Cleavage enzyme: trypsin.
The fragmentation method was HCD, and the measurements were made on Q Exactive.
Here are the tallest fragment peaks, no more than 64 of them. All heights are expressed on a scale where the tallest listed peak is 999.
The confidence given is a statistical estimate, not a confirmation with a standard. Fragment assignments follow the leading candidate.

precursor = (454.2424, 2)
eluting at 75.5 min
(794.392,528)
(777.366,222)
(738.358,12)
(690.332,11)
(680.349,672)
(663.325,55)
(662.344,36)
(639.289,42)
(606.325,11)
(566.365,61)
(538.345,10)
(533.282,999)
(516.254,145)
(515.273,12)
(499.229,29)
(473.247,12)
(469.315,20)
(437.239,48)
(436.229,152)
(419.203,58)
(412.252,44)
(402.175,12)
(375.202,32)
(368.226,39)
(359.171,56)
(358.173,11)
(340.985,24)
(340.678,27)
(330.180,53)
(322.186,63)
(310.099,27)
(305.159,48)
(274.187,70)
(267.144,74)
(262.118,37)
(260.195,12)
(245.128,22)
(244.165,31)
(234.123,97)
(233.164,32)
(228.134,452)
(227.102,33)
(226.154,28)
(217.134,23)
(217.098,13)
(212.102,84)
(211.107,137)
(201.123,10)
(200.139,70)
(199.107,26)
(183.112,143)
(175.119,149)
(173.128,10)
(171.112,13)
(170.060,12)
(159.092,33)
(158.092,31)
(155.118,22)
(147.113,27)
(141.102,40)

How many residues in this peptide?
Peptide length = 7 residues.

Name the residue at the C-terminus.
R, that is, arginine.

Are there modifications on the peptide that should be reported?
The answer is no.

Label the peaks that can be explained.
175.119 y1 +R | 322.186 y2 +F | 436.229 y3 +N | 533.282 y4 +P | 267.144 y4^2+ | 680.349 y5 +F | 340.678 y5^2+ | 794.392 y6 +N | 228.134 b2 +IN | 375.202 b3 +F | 158.092 y1-NH3 | 305.159 y2-NH3 | 419.203 y3-NH3 | 515.273 y4-H2O | 516.254 y4-NH3 | 663.325 y5-NH3 | 777.366 y6-NH3 | 211.107 b2-NH3 | 358.173 b3-NH3 | 200.139 a2 | 212.102 PN internal | 217.134 FP-CO internal | 234.123 NF-CO internal | 245.128 FP internal | 262.118 NF internal | 359.171 NFP internal

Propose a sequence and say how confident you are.
INFPNFR, probability 0.99